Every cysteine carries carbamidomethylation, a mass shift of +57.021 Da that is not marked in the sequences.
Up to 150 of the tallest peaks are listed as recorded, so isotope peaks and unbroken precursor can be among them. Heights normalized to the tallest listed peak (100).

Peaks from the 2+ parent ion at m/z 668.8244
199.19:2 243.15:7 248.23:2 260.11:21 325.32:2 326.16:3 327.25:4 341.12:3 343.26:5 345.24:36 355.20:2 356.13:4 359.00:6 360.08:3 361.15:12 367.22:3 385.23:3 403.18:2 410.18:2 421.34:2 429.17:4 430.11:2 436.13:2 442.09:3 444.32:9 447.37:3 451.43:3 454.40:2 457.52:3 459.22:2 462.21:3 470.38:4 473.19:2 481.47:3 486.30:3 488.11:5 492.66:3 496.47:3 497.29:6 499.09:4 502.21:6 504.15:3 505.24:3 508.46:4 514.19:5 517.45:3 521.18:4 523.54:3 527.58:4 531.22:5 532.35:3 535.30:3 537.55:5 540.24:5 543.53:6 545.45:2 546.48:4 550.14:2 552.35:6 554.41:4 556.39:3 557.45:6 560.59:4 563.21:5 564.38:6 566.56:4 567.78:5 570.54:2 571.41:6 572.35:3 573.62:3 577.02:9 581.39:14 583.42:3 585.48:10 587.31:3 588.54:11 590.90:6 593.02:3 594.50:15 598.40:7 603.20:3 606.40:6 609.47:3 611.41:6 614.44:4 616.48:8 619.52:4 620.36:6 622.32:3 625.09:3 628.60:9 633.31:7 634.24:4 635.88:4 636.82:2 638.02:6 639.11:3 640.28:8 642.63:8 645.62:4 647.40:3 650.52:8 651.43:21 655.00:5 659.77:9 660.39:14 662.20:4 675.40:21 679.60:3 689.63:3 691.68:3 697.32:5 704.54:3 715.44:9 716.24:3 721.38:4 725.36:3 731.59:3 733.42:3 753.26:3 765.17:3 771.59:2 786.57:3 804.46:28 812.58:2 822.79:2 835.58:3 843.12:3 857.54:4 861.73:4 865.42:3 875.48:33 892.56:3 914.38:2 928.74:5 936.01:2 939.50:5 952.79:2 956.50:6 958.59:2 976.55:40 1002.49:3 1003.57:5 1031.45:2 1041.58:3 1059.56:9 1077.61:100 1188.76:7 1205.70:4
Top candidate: MQTTAESGSVPTK, 0.99
Mass error: +0.2 ppm
Cleavages seen: 10 of 12
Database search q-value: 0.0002
Annotated peaks: 248.23 is y2, 345.24 is y3, 444.32 is y4, 588.54 is y6, 675.40 is y7, 804.46 is y8, 875.48 is y9, 976.55 is y10, 1077.61 is y11, 1205.70 is y12, 260.11 is b2, 361.15 is b3, 462.21 is b4, 327.25 is y3-H2O, 1059.56 is y11-H2O, 594.50 is y12-H2O^2, 243.15 is b2-NH3, 343.26 is b3-H2O, 659.77 is p-H2O^2

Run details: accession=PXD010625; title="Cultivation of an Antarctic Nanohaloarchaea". Conditions of this sample: run type: fraction series; organism: Candidatus Nanohaloarchaeum antarcticus with Halorubrum lacusprofundi (enrichment co-culture); material: cells (whole cell protein extract); extract: SDS-PAGE gel slice, in-gel trypsin digest; fraction: gel slice 95-175 kDa. The protease here was trypsin. These spectra were measured on Orbitrap Fusion Lumos. Low-resolution MS/MS; allow 0.5 m/z on fragment masses.